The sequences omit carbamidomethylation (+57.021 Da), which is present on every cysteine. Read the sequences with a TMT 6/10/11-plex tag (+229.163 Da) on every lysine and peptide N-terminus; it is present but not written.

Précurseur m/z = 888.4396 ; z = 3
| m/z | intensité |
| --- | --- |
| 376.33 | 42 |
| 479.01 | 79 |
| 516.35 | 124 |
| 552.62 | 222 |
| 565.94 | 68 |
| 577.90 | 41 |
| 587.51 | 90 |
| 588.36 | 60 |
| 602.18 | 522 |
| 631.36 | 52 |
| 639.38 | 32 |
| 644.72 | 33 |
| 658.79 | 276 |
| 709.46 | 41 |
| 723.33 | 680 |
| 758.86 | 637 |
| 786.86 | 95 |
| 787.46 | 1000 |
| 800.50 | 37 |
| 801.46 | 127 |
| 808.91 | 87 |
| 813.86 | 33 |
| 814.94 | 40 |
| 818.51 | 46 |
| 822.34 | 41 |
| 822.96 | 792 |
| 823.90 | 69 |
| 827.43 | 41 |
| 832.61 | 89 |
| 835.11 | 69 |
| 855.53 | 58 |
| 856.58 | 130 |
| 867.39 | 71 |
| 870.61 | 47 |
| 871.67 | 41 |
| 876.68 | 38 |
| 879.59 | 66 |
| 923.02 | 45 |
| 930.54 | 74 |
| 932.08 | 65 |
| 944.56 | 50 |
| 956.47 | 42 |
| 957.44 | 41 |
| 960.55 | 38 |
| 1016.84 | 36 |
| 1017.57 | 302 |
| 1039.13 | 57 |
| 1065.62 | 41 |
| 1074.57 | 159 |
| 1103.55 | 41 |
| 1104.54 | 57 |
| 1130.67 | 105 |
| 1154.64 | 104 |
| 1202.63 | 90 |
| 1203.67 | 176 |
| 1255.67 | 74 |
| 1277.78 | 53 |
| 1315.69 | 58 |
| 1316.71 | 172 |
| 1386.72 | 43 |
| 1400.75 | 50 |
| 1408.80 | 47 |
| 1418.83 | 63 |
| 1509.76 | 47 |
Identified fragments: 516.35 = y4+ | 631.36 = y5+ +D | 801.46 = y7+ +GI | 930.54 = y8+ +E | 1154.64 = y10+ +HS | 577.90 = y10++ | 1255.67 = y11+ +T | 1386.72 = y12+ +M | 1039.13 = y19++ | 587.51 = b3+ +LED | 818.51 = b6+ +SGS | 1130.67 = b9+ +AQL | 1277.78 = b10+ +F | 1408.80 = b11+ +M | 1509.76 = b12+ +T | 932.08 = b15++ +HSE | 960.55 = b16++ +G | 1074.57 = b18++ +ID | 800.50 = b6-H2O+ | 1017.57 = y9+ or b8+
Peptide candidates:
1. LEDSGSAQLFMTHSEGIDLNNR (0.99)
Molecular formula: C109[13C]4H180N31[15N]O40S; Calculated monoisotopic mass: 2662.2860 Da; Mass error: +4.1 ppm; Explained intensity: 21%; Backbone bonds with an ion: 11 of 21; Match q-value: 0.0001; Protein match: A-kinase anchor protein 10, mitochondrial (AKAP10, O43572); Protein positions: 207-228; Protein's organism: Homo sapiens; Observed mass: 2662.297 Da; Order taken from the database: L1-D3, S4-S6, A7-L9, H13-S14, L19-R22

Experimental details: The sample was sourced from Homo sapiens. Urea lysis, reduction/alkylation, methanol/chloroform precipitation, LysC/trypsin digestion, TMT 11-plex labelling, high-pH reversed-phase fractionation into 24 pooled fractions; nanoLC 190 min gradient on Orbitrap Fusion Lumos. Recorded for this sample: run type: fraction series; strain: Jurkat; material: cells; health: T-cell acute lymphoblastic leukemia cell line; time: 4 hours; tmt channels: vehicle (DMSO) x3, ALV1 1 µM, ALV2 1 µM; fraction: 11. Enzymatic digestion was performed using trypsin. Acquired on Orbitrap Fusion Lumos with CID. MS2 resolution: low (0.5 m/z tolerance).